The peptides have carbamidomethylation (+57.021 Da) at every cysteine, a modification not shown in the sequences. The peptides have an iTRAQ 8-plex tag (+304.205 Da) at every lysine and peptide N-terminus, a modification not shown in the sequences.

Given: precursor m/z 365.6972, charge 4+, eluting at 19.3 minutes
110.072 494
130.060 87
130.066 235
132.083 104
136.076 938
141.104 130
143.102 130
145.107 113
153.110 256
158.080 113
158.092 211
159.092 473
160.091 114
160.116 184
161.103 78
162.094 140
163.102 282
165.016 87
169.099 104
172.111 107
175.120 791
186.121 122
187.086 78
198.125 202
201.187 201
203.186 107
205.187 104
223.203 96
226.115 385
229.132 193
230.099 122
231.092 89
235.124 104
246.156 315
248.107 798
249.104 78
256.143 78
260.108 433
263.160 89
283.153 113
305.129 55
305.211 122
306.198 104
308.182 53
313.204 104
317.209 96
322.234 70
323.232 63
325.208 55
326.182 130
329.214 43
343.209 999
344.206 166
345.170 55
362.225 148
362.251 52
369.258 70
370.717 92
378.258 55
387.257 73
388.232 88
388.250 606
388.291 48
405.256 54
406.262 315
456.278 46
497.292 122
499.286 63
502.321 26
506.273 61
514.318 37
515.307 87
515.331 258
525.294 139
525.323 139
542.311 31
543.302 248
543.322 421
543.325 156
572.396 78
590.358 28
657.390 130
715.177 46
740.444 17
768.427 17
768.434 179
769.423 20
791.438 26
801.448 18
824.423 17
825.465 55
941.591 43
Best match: THPQWYPAR (0.99)
Mods: only the fixed ones | Elemental formula: C61[13C]7H98N19[15N]O16 | Calculated mass: 1458.7675 Da | Precursor mass error: -5.3 ppm | Cleavages seen: 7 of 8 | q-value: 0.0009 | Measured neutral mass: 1458.760 Da | Residues whose order the peaks leave open: P3-Q4
Explained peaks:
- 110.07: imm H
- 136.08: imm Y
- 158.09: y1-17
- 159.09: imm W
- 175.12: y1
- 229.13: y2-17
- 246.16: y2
- 263.16: b2-18^2
- 326.18: y3-17
- 343.21: y3
- 406.26: b1
- 506.27: y4
- 515.33: a2
- 543.32: b2
- 768.43: b4

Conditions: Organism(s): Felis catus. Recorded for this sample: time: 7 days post-infection. Digestion was done with trypsin. Note that the instrument was TripleTOF 5600.